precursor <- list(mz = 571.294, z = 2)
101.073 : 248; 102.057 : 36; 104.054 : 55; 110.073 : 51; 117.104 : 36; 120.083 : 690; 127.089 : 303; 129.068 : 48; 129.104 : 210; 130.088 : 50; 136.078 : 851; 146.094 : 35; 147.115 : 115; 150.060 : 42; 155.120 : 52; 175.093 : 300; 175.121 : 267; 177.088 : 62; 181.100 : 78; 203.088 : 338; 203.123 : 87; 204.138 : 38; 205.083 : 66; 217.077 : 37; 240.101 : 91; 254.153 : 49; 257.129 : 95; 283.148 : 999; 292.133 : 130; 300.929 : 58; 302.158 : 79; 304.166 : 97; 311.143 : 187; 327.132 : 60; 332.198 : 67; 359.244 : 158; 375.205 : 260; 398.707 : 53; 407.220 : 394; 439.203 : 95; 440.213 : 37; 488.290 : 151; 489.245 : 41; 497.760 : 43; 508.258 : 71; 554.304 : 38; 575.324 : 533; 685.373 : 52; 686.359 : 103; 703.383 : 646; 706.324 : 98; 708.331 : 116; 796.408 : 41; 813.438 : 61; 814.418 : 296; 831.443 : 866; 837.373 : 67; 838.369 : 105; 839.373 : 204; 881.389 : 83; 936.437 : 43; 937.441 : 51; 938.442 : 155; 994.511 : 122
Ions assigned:
175.12: y1+ +R
304.17: y2+ +E
375.21: y3+ +A
488.29: y4+ +L
575.32: y5+ +S
703.38: y6+ +Q
831.44: y7+ +Q
994.51: y8+ +Y
497.76: y8++
311.14: b2+ +FY
439.20: b3+ +Q
685.37: y6-H2O+
686.36: y6-NH3+
813.44: y7-H2O+
814.42: y7-NH3+
407.22: y7-H2O++
489.25: y8-NH3++
283.15: a2+
257.13: internal QQ
292.13: internal YQ
101.07: Q immonium
102.06: E immonium
120.08: F immonium
136.08: Y immonium
Putative peptide: FYQQSLAER, very high, 99%
Modified residues: none
Calculated mass: 1140.5564 Da
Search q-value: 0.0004
Precursor neutral mass: 1140.573 Da
Stretches of unproven order: none
Probably co-isolated: AMVMMNEQGK (2+, m/z 569.76): y1+ 147.12, b2+ 203.09, y2+ 204.14, b3+ 302.16, y3+ 332.20, y6+ 706.32, y7+ 837.37, y8+ 936.44

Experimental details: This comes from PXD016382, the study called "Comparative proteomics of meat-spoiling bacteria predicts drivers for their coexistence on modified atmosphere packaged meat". Experimental condition: material: bacterial cells; medium: meat simulation medium; time: exponential growth phase. The protease here was trypsin. The fragmentation method was HCD, and the measurements were made on Q Exactive HF-X.